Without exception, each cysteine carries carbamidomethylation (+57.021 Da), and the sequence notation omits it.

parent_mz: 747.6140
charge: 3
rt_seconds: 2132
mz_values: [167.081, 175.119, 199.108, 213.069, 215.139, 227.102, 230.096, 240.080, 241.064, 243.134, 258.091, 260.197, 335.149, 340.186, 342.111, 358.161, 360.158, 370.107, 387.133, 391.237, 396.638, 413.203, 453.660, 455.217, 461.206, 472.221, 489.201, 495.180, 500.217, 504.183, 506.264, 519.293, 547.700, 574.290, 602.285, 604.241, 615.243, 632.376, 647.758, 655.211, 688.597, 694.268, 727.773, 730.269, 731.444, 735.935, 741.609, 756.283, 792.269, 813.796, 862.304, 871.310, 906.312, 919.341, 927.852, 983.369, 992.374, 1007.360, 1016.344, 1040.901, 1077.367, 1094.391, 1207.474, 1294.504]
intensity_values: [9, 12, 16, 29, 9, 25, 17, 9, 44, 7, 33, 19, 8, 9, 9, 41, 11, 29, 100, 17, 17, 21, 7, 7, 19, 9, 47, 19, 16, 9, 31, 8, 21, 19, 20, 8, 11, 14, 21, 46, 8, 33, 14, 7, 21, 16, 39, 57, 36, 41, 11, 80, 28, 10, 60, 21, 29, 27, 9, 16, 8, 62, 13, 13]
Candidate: CPELDDGCSLSTNHCCCR
How sure: 0.99
Modifications: only the fixed ones
Elemental formula: C83H133N29O34S5
Cleavages seen: 17 of 17
Protein: Uncharacterized protein (PLOB_00001912, A0ABN8Q3T8)
Location: 276-293
Protein's organism: Porites lobata
Measured neutral mass: 2239.820 Da
Order taken from the database: none
Fragment matches: {"b3": 387.133, "y14^2": 871.310, "y8": 1094.391, "y15^2": 927.852, "y12^2": 756.283, "y4": 655.211, "y13^2": 813.796, "int(ELD)": 358.161, "p-18^3": 741.609, "y5": 792.269, "b2": 258.091, "y17^3": 694.268, "y16^2": 992.374, "y6": 906.312, "y7": 1007.360, "int(PE)": 227.102, "y10^2": 647.758, "y8^2": 547.700, "y16-18^2": 983.369, "y3": 495.180, "a2": 230.096, "y5^2": 396.638, "int(PE-28)": 199.108, "y17^2": 1040.901, "b4": 500.217, "y11^2": 727.773, "y10": 1294.504, "y9": 1207.474, "y1": 175.119, "b5": 615.243, "y14-18^2": 862.304, "y15-17^2": 919.341, "y7^2": 504.183, "b2-18": 240.080, "int(EL-28)": 215.139, "int(PEL)": 340.186, "a4": 472.221, "b9-18": 1016.344, "y2": 335.149, "y8-17": 1077.367, "y9^2": 604.241, "int(EL)": 243.134, "b6": 730.269, "y6^2": 453.660}

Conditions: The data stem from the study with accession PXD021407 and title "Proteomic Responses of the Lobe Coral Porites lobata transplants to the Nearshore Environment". Sample species: Porites lobata. The sample: material: coral fragment; extract: host S9 post-mitochondrial protein fraction, tryptic digest. Peptides were produced with trypsin as the protease. Data were collected with HCD fragmentation on Q Exactive.